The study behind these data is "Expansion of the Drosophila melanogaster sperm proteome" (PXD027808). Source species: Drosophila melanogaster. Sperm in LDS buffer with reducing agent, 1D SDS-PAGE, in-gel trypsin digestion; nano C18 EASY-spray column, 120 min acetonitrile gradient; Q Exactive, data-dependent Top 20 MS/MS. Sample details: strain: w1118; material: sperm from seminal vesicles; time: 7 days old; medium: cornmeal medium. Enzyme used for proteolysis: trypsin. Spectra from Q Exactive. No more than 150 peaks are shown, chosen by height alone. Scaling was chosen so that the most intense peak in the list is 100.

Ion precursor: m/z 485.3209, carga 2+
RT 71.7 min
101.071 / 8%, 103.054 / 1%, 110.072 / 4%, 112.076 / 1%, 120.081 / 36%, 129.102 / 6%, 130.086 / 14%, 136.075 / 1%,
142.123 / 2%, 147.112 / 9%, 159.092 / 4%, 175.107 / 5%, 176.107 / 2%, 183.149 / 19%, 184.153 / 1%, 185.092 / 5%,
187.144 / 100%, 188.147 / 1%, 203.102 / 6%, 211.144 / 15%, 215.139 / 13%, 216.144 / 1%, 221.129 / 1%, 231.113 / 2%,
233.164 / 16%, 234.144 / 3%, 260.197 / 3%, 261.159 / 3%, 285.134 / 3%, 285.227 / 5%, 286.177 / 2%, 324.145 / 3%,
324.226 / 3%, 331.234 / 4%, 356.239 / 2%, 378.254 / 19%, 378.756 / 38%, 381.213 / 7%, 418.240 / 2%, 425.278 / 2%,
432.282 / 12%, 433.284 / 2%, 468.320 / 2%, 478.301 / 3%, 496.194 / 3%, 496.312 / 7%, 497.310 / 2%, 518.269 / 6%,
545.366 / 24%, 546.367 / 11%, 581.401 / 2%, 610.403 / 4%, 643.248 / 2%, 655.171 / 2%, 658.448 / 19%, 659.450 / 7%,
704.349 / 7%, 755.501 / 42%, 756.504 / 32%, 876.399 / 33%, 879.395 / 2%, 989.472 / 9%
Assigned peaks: 187.144 is a2+, 755.501 is y7+, 756.504 is y7+ isotope, 545.366 is y5+, 183.149 is internal-LP-CO, 378.254 is y7++, 658.448 is y6+, 211.144 is internal-LP, 130.086 is y1-NH3+, 215.139 is b2+, 432.282 is y4+, 546.367 is y5+ isotope, 147.112 is y1+, 496.312 is internal-PLITA, 659.450 is y6+ isotope, 129.102 is y1-H2O+, 331.234 is y3+, 324.226 is internal-LPL, 260.197 is y2+, 433.284 is y4+ isotope, 286.177 is internal-ITA, 425.278 is b4+, 188.147 is a2+ isotope, 216.144 is b2+ isotope, 184.153 is internal-LP-CO isotope
Top candidate: TLPLITALK, 99%
Calculated mass: 968.6270 Da | Bonds covered: 7 of 8 | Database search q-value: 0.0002 | Precursor neutral mass: 968.627 Da
Further peaks fit a co-eluting peptide: IFTTIGDWHFSK, 3+, precursor 484.58. Ions: 234.144 is y2+, 261.159 is b2+, 381.213 is y3+, 518.269 is y4+, 704.349 is y5+, 876.399 is y7+